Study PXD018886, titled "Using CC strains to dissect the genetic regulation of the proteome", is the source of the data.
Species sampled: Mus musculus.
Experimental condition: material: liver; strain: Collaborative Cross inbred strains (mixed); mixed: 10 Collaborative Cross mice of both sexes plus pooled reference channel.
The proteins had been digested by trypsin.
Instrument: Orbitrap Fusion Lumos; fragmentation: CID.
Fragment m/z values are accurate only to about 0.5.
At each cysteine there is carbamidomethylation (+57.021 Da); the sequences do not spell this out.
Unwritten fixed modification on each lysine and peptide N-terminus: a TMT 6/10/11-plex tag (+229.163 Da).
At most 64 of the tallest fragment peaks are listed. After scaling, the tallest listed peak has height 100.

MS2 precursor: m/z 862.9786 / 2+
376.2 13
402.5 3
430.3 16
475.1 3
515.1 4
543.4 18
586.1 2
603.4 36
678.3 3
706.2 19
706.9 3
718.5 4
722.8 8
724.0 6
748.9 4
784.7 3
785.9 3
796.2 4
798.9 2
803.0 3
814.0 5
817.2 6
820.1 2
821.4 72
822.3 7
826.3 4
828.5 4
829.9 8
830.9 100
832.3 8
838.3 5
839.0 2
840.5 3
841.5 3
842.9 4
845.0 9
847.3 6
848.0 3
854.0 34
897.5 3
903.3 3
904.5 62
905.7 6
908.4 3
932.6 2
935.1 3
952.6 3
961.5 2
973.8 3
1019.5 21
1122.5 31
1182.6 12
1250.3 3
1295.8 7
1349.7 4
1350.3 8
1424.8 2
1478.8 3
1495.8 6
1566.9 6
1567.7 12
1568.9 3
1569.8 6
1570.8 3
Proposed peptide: AEIYN[Deamidated]SVDQVK, 99%
Modifications: deamidation on N5 | Molecular formula: C71[13C]8H127N15[15N]2O25 | Calculated monoisotopic mass: 1723.9398 Da | Precursor mass error: +1.6 ppm | Matched intensity: 55% | Bonds covered: 9 of 10 | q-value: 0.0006 | Protein: 17-beta-hydroxysteroid dehydrogenase 13 (Hsd17b13, Q8VCR2) | Position in protein: 98-108 | Organism: Mus musculus | Observed mass: 1723.943 Da
Explained peaks: 376.2 y1, 430.3 b2, 543.4 b3, 603.4 y3, 678.3 a4, 706.2 b4, 718.5 y4, 821.4 b5, 822.3 b5 iso1, 854.0 precursor-18^2+, 904.5 y6, 905.7 y6 iso1, 908.4 b6, 1019.5 y7, 1122.5 b8, 1182.6 y8, 1349.7 b10, 1424.8 y10